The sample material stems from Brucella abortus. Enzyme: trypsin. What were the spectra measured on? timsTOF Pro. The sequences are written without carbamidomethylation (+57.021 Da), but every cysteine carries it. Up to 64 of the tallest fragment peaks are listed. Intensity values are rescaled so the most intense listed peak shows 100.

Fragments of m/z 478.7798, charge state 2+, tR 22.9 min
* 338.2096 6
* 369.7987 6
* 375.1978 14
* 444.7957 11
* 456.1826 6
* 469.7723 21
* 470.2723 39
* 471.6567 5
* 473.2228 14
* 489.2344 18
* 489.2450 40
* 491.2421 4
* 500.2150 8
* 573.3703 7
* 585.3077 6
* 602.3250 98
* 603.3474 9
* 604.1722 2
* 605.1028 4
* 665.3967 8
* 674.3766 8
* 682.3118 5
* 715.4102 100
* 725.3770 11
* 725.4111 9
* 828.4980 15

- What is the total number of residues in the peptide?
  8 residues long.

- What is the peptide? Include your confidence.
  QLIINEAR [secure]

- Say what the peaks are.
  338.21 is b3-NH3, 375.20 is y3, 469.77 is p-H2O(2+), 470.27 is p-NH3(2+), 489.25 is y4, 585.31 is y5-NH3, 602.33 is y5, 715.41 is y6, 828.50 is y7

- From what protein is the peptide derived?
  Lipoprotein (BruAb1_0813, Q57DV4), residues 39 to 46.

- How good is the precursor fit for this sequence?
  Against the calculated m/z of 478.7798, the error is 0.0 ppm.